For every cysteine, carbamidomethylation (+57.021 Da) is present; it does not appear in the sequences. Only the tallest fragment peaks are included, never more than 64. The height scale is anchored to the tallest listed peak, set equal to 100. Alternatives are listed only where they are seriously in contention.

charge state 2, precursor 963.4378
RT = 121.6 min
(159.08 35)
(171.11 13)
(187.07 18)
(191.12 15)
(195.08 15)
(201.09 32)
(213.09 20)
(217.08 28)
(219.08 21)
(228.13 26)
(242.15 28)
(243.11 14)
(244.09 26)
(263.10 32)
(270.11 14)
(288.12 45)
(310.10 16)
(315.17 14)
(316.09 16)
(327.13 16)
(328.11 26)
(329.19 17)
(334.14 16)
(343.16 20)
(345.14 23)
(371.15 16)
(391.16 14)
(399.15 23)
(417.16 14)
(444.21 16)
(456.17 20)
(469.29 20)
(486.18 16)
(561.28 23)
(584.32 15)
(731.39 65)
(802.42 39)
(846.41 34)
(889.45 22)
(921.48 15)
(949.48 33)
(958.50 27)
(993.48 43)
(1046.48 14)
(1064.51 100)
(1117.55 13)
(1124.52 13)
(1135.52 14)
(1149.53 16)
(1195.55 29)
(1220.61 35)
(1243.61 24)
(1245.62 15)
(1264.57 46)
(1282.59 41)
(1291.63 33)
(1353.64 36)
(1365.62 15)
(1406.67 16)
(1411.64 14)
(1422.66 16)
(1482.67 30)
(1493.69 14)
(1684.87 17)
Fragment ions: no ion series assigned
Rank 1: unassigned
Observed mass: 1924.861 Da

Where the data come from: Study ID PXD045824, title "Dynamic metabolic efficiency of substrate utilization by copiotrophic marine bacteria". Species listed for the study: Alteromonas macleodii and Ruegeria pomeroyi DSS-3. Recorded for this sample: strain: DSS-3; material: cells; medium: glucose + acetate. Digested with trypsin. MS instrument: Orbitrap Fusion.